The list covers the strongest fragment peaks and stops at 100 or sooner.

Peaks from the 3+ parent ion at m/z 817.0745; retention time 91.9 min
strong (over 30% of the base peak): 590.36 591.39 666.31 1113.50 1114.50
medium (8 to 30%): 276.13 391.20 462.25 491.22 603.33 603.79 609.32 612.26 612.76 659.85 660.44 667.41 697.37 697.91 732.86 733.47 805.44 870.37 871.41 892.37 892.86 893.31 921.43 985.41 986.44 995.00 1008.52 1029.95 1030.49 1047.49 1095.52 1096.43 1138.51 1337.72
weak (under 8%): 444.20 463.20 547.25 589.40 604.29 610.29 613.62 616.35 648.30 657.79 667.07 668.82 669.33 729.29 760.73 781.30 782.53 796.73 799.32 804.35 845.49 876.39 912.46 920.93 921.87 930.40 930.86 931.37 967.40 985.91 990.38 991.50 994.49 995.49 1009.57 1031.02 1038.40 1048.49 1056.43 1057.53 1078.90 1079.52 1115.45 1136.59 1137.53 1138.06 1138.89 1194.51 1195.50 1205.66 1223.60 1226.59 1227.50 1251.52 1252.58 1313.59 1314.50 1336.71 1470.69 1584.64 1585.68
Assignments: 590.36 b2, 666.31 y6, 591.39 b2 isotope, 1113.50 y11, 985.41 y9, 870.37 y8, 892.86 b14++, 1030.49 b17++, 732.86 b11++, 609.32 y5, 697.37 b10++, 462.25 y4, 276.13 y2, 391.20 y3, 871.41 y8 isotope, 491.22 b1, 1008.52 b6, 1096.43 y11-NH3, 1138.51 b19++, 1095.52 y11-H2O, 1136.59 b7, 845.49 b5, 1009.57 b6 isotope, 1056.43 y10, 610.29 y5 isotope, 1336.71 b9, 920.93 b15++, 1223.60 b8, 1226.59 y12, 967.40 y9-H2O, 994.49 b16++, 930.40 y18++, 1313.59 y13, 444.20 y4-H2O, 1314.50 y13 isotope, 1205.66 b8-H2O, 1227.50 y12 isotope
Match: (tmtpro)-WVPGTYQSLGADGFGFADTR
Estimated confidence: secure, 99%
Mods: a TMTpro tag on the N-terminus; Elemental formula: C106[13C]7H162N26[15N]2O33; Matched intensity: 50%; Bonds covered: 16 of 19; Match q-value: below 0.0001; Organism: Streptomyces formicae; Measured neutral mass: 2448.202 Da; Order not shown by the fragments: P3-T5, G13-F14

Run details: The sample under study is from Streptomyces formicae. The study examines how the formicamycin biosynthetic gene cluster in Streptomyces formicae is regulated by its pathway-specific regulators, including the redox-sensitive MarR-family repressor ForJ. Whole-cell proteomics compared wild type with a forJ deletion mutant grown on solid medium, using TMT16plex multiplexing with high-pH reversed-phase fractionation. Sample conditions: material: whole-cell biomass; medium: SFM agar; time: 5 days growth. Proteolysis: trypsin. The peptide ions were fragmented by CID; the mass spectrometer was Orbitrap Eclipse. Fragment m/z values are accurate only to about 0.5.